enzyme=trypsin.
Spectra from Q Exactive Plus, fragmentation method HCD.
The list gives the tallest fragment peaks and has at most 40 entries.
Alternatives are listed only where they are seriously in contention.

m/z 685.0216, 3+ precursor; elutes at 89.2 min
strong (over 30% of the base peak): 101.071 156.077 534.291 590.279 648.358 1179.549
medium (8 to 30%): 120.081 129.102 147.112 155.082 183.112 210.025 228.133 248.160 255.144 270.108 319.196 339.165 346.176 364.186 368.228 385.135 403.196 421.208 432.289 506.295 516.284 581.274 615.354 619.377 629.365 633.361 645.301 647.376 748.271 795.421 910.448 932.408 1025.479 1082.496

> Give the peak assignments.
147.112 = y1, 248.160 = y2, 319.196 = y3, 648.358 = y6, 795.421 = y7, 910.448 = y8, 1025.479 = y9, 1082.496 = y10, 1179.549 = y11, 590.279 = y11++, 534.291 = b5, 647.376 = b6, 129.102 = y1-H2O, 581.274 = y11-H2O++, 645.301 = y12-H2O++, 516.284 = b5-H2O, 629.365 = b6-H2O, 506.295 = a5, 619.377 = a6, 155.082 = int. PG, 228.133 = int. VQ, 270.108 = int. PGD, 346.176 = int. LSY-H2O, 364.186 = int. LSY, 385.135 = int. PGDD, 421.208 = int. GLSY, 101.071 = imm(Q), 120.081 = imm(F)

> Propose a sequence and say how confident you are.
{"IGLSYLVQPGDDFSEIATK": 0.99}

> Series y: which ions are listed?
y1, y2, y3, y6, y7, y8, y9, y10 and y11.